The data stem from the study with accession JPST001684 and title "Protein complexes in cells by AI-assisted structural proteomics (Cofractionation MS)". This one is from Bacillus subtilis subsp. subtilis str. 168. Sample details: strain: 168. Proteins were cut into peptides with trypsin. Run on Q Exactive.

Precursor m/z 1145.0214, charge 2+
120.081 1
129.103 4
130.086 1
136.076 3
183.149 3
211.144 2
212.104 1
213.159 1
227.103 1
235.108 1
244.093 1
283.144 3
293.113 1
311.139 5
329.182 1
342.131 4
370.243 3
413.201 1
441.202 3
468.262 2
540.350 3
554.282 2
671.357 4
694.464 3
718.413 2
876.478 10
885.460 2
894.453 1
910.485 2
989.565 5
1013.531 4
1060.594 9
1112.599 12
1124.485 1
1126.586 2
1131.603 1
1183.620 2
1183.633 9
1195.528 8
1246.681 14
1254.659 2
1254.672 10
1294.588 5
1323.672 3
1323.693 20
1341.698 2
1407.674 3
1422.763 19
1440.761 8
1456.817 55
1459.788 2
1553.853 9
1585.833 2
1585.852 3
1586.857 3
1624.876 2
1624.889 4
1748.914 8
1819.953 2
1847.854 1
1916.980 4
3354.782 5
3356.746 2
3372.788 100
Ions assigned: y10 1124.49, y11 1195.53, y12 1294.59, y13 1407.67, y17 1847.85, b2 311.14, y1-H2O 129.10, y1-NH3 130.09, a2 283.14, imm. F 120.08, imm. Y 136.08
ID: FYMPEDVLVADDFSNDANVK
Probability: 0.90
Other candidates: none
Elemental formula: C102H149N23O35S | Error: -1.1 ppm | Cleavages seen: 6 of 19 | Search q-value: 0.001 | Protein: Phosphoglycerate kinase (pgk, P40924) | Residues: 260-279 | Cleavage: one end was not made by the enzyme | Stretches of unproven order: F1-Y2, P4-V7, D11-K20